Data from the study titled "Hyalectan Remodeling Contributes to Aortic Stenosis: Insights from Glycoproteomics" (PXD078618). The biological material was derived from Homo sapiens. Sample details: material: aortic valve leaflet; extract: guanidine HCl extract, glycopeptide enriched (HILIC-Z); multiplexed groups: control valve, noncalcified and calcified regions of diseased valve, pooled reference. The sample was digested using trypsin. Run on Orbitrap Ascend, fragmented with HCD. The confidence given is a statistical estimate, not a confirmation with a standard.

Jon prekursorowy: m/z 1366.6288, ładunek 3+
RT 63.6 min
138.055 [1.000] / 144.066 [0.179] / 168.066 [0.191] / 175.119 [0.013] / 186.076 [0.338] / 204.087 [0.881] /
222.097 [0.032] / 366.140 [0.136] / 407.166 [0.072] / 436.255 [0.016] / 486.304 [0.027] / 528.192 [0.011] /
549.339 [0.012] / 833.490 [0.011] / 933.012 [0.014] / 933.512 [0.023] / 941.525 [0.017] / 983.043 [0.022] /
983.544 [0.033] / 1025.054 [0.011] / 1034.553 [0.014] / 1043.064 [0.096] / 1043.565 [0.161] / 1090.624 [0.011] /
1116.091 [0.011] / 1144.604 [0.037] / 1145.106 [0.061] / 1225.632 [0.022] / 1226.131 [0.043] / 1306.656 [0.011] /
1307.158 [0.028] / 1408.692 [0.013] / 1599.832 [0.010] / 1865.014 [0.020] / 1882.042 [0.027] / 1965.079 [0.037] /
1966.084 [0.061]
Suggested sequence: [+304.2071]-MIEN[+2215.8248]GSLSFLPTLR [0.90]
Precursor mass error: +1.0 ppm; Share of listed intensity explained: 90%; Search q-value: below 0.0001; Residues the ladder does not order: E3-N4, G5-L7, S8-L10, P11-L13
Peak identities:
m/z 138.06: HexNAc fragment oxonium
m/z 204.09: HexNAc oxonium
m/z 186.08: HexNAc-H2O oxonium
m/z 168.07: HexNAc-2H2O oxonium
m/z 144.07: HexNAc fragment oxonium
m/z 1043.57: Y1++ iso1
m/z 366.14: HexHexNAc oxonium
m/z 1043.06: Y1++
m/z 1145.11: Y2++ iso1
m/z 1226.13: Y3++ iso1
m/z 1144.60: Y2++
m/z 1307.16: Y4++ iso1
m/z 1882.04: Y0
m/z 486.30: y4
m/z 1225.63: Y3++
m/z 941.53: Y0++
m/z 436.26: b1
m/z 175.12: y1
m/z 549.34: b2
m/z 528.19: Hex2HexNAc oxonium
m/z 1306.66: Y4++
m/z 833.49: y7
m/z 1090.62: y10
m/z 1116.09: Y1+Fuc++